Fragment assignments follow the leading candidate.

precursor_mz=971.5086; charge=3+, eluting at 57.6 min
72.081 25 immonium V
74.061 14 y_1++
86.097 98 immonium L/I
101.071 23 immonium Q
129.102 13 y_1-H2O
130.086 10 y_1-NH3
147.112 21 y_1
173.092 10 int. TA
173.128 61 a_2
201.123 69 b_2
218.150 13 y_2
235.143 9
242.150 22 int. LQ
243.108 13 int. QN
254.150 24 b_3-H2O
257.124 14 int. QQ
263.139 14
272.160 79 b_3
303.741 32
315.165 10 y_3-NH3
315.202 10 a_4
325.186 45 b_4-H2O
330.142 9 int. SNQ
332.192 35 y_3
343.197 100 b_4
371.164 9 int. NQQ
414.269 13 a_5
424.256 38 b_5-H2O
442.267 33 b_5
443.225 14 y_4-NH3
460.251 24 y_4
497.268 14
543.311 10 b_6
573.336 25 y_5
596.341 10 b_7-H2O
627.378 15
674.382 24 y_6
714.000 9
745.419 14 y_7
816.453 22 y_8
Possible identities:
1) TVAAVTADQNNGLTAISNQQVAATLQNAK | 90%
Elemental formula: C121H206N38O45
Calculated monoisotopic mass: 2911.4999 Da
Mass error: +1.4 ppm
Explained intensity: 91%
Cleavages seen: 13 of 28
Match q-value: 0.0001
Organism: Fructobacillus tropaeoli
Neutral mass: 2911.504 Da
Order taken from the database: T1-V2, A7-V21

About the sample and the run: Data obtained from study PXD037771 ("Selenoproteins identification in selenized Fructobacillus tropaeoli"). Taxonomy: Fructobacillus tropaeoli. Recorded for this sample: strain: CRL 2034; material: cell-free extract; medium: MRSf; time: 24 h growth; extract: size-exclusion chromatography selenium peak fraction, trypsin digest. For digestion, trypsin was used. For these measurements the instrument was Q Exactive HF and fragmentation was done by HCD.